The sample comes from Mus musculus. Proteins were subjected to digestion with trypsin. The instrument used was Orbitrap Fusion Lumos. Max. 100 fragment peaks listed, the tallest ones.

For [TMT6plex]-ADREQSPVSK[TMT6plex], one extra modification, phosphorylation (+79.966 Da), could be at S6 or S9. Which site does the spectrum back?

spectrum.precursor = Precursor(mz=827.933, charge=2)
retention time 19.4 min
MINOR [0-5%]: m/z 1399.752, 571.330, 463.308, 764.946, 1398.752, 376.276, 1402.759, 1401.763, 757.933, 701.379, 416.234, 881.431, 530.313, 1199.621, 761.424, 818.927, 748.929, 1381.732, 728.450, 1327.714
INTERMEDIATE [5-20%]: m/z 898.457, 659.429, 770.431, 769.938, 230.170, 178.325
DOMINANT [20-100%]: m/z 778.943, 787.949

The site is S6, that is, [TMT6plex]-ADREQS[Phospho]PVSK[TMT6plex]. Checked against y2 at 463.308 and y4 at 659.429: S6 fits, no fit for S9.

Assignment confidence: secure
Fragment matches:
230.17 → whole tag
376.28 → y1
416.23 → b2
463.31 → y2
571.33 → y8-H3PO4^2
659.43 → y4
701.38 → b4
728.45 → y5-H3PO4
778.94 → prec-H3PO4^2
818.93 → prec-H2O^2
898.46 → b6-H3PO4